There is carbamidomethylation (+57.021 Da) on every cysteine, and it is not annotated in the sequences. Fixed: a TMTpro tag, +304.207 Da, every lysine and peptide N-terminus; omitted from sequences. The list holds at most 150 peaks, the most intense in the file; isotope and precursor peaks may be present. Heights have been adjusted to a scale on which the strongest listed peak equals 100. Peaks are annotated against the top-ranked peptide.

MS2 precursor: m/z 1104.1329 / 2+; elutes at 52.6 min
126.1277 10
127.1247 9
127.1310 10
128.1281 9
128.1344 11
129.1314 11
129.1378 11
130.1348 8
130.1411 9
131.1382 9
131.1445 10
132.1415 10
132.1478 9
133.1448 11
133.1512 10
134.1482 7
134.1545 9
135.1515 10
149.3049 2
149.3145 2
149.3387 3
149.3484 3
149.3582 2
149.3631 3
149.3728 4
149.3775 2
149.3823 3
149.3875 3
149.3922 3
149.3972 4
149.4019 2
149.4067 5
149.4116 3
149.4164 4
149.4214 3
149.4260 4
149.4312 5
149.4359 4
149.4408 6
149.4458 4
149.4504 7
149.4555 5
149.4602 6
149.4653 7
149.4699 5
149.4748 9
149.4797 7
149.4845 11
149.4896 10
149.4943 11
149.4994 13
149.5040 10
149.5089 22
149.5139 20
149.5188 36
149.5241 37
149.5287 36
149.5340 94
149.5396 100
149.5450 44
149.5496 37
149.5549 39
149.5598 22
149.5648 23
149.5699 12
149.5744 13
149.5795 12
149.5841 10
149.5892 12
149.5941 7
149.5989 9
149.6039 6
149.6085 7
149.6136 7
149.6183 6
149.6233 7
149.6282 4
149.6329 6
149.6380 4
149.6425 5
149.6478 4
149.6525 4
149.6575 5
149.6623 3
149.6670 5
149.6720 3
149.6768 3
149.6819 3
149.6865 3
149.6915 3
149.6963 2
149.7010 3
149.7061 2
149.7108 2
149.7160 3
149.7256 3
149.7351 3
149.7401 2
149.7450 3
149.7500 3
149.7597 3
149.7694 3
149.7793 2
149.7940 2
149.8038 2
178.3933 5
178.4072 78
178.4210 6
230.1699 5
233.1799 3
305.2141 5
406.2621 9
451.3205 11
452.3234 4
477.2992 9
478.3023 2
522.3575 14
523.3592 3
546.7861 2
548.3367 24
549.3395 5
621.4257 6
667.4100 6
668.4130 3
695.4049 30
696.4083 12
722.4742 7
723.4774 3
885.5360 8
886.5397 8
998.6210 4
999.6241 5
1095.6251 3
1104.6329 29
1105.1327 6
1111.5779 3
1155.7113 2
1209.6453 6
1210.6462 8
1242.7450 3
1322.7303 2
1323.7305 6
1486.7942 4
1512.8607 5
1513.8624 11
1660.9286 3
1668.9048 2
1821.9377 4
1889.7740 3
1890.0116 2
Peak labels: y1 (451.3205), y2 (522.3575), y3 (621.4257), y4 (722.4742), y5 (885.5360), y6 (998.6210), y12 (1512.8607), b1 (406.2621), b2 (477.2992), b3 (548.3367), b4 (695.4049), b10 (1209.6453), b11 (1322.7303), a4 (667.4100), prec-NH3^2+ (1095.6251), intact tag (305.2141), reporter (126.1277), reporter (127.1247), reporter (127.1310), reporter (128.1281), reporter (128.1344), reporter (129.1314), reporter (129.1378), reporter (130.1348), reporter (130.1411), reporter (131.1382), reporter (131.1445), reporter (132.1415), reporter (132.1478), reporter (133.1448), reporter (133.1512), reporter (134.1482), reporter (134.1545), reporter (135.1515), y1 M+1 (452.3234), b2 M+1 (478.3023), y2 M+1 (523.3592), b3 M+1 (549.3395), a4 M+1 (668.4130), b4 M+1 (696.4083), y4 M+1 (723.4774), y5 M+1 (886.5397), b10 M+1 (1210.6462)
Candidate: TAAFPSSSGVIYTVAK
P(correct): 0.90
Mods: only the fixed ones
Intensity explained: 25%
Bonds covered: 10 of 15
Protein match: Nesprin-1 (SYNE1, Q8NF91)
Location: 8021-8036
Protein's organism: Homo sapiens
Neutral mass: 2206.251 Da
Order not fixed by the main ion series: P5-V10

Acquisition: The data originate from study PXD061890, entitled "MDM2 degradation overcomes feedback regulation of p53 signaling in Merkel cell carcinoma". Sample species: Homo sapiens. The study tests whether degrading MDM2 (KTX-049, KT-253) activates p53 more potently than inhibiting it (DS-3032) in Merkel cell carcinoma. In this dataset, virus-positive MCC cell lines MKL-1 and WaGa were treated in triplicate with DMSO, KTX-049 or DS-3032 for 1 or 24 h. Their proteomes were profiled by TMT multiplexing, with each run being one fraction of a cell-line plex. Proteolytic enzyme: trypsin. The fragmentation method was HCD, and the measurements were made on Orbitrap Fusion Lumos.